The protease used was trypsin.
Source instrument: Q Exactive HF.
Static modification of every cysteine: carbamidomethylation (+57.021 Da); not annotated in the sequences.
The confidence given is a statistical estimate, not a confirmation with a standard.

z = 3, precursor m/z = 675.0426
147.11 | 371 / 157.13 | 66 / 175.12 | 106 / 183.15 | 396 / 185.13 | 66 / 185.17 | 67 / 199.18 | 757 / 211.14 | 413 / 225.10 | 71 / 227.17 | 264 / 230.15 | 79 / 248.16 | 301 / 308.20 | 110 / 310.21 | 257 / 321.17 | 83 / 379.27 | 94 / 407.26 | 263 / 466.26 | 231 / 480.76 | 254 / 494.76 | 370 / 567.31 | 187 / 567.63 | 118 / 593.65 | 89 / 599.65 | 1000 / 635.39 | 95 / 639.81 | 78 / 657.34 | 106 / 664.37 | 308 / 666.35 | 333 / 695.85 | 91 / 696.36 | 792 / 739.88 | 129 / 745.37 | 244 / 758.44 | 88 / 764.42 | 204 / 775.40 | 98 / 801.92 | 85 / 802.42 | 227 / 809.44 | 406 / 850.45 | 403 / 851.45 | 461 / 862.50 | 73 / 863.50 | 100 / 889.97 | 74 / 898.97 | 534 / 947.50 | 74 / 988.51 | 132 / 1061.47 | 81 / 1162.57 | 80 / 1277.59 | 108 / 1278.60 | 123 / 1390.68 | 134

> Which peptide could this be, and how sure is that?
ILPPLVIDESHITEFATK, 99%

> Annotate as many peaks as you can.
599.65 [y16+++], 696.36 [y6], 199.18 [a2], 898.97 [y16++], 211.14 [int. LP], 809.44 [y7], 850.45 [y15++], 183.15 [int. LP-CO], 147.11 [y1], 248.16 [y2], 227.17 [b2], 407.26 [int. PPLV], 310.21 [int. PLV], 745.37 [y13++], 466.26 [y4], 1390.68 [y12], 1278.60 [y11 isotope], 308.20 [int. LPP], 1277.59 [y11], 695.85 [y12++], 801.92 [y14++], 1162.57 [y10], 230.15 [y2-H2O], 889.97 [y16-H2O++], 225.10 [int. SH]
Looks chimeric with: FHTNEVFGEVVVPFVSSK, charge 3, m/z 674.68; its peaks: 321.17 [y3], 664.37 [y6], 862.50 [y8], 1061.47 [b9]